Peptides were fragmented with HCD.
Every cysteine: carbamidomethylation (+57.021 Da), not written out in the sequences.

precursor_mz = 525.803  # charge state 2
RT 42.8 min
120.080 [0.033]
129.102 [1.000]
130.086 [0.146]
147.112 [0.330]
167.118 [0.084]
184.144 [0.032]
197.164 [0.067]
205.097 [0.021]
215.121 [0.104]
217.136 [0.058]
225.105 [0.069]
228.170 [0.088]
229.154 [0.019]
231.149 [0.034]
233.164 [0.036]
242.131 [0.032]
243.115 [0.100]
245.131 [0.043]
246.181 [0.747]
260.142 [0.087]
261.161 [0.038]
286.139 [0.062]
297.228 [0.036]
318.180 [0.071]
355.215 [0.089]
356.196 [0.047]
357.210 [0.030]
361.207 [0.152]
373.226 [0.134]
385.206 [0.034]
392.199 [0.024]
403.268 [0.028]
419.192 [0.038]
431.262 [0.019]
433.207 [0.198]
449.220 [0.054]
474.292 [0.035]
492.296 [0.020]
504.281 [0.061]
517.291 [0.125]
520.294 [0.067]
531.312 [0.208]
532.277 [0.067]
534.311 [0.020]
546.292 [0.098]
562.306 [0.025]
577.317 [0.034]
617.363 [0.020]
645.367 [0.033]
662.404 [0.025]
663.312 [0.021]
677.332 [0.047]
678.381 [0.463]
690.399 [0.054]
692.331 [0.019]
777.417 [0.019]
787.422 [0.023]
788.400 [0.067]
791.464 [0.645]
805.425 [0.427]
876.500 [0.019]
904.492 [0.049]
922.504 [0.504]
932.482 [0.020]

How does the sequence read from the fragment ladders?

A neutral mass of 1049.591 Da follows from the precursor at m/z 525.803 with charge 2+.

y ladder (C-terminus first), start = water + proton (19.018):
y1 147.112: +128.094 = K
y2 246.181: +99.069 = V
y3 361.207: +115.026 = D
y4 474.292: +113.085 = L/I
y5 531.312: +57.020 = G
y6 678.381: +147.069 = F
y7 791.464: +113.083 = L/I
y8 922.504: +131.040 = M
From the last y ion up to MH+: 128.09 = K

b ladder, read from the N-terminal end, beginning with a proton (1.007):
b2 260.142: +259.135 = a gap (could be K + M, in either order)
b3 373.226: +113.084 = L/I
b4 520.294: +147.068 = F
b5 577.317: +57.023 = G
b6 690.399: +113.082 = L/I
b7 805.425: +115.026 = D
b8 904.492: +99.067 = V
The gap from the last b ion to the whole peptide (MH+, less water) is 128.10, which corresponds to K

Calculated mass 1049.594 Da; matched peptide KMIFGIDVK. The ladders do not distinguish L from I.

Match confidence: 99%
Explained peaks: imm F 120.080, y1-18 129.102, y1-17 130.086, y1 147.112, internal FG 205.097, internal MI-28 217.136, y2-18 228.170, y2-17 229.154, internal IF-28 233.164, b2-18 242.131, b2-17 243.115, internal MI 245.131, y2 246.181, b2 260.142, internal IF 261.161, internal GID 286.139, internal IFG 318.180, b3-18 355.215, b3-17 356.196, y3 361.207, b3 373.226, internal GIDV 385.206, internal MIF 392.199, internal IFGI 431.262, internal FGID 433.207, internal MIFG 449.220, y4 474.292, a4 492.296, parent-17(2+) 517.291, b4 520.294, y5 531.312, b5 577.317, a6 662.404, y6 678.381, b6 690.399, b7-18 787.422, b7-17 788.400, y7 791.464, b7 805.425, a8 876.500, b8 904.492, y8 922.504